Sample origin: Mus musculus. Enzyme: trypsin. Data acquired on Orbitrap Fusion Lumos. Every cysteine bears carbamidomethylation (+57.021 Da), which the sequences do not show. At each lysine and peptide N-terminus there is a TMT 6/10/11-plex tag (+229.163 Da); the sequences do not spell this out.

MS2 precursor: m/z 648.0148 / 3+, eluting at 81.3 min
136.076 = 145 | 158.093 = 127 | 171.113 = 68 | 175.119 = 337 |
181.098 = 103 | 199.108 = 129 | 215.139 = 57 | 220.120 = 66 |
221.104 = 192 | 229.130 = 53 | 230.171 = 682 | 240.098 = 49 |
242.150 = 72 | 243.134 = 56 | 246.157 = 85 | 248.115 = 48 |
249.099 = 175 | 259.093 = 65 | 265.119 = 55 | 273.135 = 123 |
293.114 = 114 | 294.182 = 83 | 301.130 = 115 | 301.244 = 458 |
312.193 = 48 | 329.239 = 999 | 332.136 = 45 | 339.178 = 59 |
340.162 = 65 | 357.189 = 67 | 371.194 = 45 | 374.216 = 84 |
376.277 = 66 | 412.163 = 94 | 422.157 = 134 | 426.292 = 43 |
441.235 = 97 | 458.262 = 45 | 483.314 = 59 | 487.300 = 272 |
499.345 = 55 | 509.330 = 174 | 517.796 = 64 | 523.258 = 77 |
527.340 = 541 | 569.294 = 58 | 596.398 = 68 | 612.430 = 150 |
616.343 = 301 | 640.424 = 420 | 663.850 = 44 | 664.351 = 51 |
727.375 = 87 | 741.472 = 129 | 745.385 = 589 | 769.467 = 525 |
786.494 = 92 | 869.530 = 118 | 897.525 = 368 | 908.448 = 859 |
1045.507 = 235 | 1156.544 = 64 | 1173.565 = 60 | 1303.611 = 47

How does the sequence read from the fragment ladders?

For the precursor at m/z 648.0148 in charge state 3+, the neutral mass is 1941.023 Da.

Beginning at water plus a proton (19.018), read the y ions from the C-terminus:
y1 175.119: +156.101 = R
y2 246.157: +71.038 = A
y3 374.216: +128.059 = Q
y4 487.300: +113.084 = L/I
y5 616.343: +129.043 = E
y6 745.385: +129.042 = E
y7 908.448: +163.063 = Y
y8 1045.507: +137.059 = H
y9 1173.565: +128.058 = Q
End of the y ladder to MH+: 768.46 = an unresolved gap

b fragments, read from the N-terminus, starting with one proton (1.007):
b1 329.239: +328.232 = V with the terminal +229.16
b2 426.292: +97.053 = P
b3 527.340: +101.048 = T
b4 640.424: +113.084 = L/I
b5 769.467: +129.043 = E
b6 897.525: +128.058 = Q

Match = VPTLEQHYEELQAR, mass (calc.) = 1941.016 Da. Caveat: nothing in these steps tells L from I.

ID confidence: confident, 99%
Interpreted peaks: 136.076 (imm(Y)), 158.093 (y1-NH3+), 171.113 (internal PT-CO), 175.119 (y1+), 181.098 (internal PT-H2O), 199.108 (internal PT), 215.139 (internal TL), 229.130 (y2-NH3+), 230.171 (whole tag), 242.150 (internal LQ), 243.134 (internal LE), 246.157 (y2+), 259.093 (internal EE), 265.119 (internal YE-CO), 273.135 (internal HY-CO), 293.114 (internal YE), 294.182 (internal PTL-H2O), 301.130 (internal HY), 301.244 (a1+), 312.193 (internal PTL), 329.239 (b1+), 357.189 (y3-NH3+), 371.194 (internal LEQ), 374.216 (y3+), 422.157 (internal YEE), 426.292 (b2+), 441.235 (internal PTLE), 487.300 (y4+), 499.345 (a3+), 509.330 (b3-H2O+), 517.796 (b7++), 523.258 (y8++), 527.340 (b3+), 569.294 (internal PTLEQ), 612.430 (a4+), 616.343 (y5+), 640.424 (b4+), 663.850 (b9++), 664.351 (b9++ iso1), 727.375 (y6-H2O+), 741.472 (a5+), 745.385 (y6+), 769.467 (b5+), 869.530 (a6+), 897.525 (b6+), 908.448 (y7+), 1045.507 (y8+), 1156.544 (y9-NH3+), 1173.565 (y9+)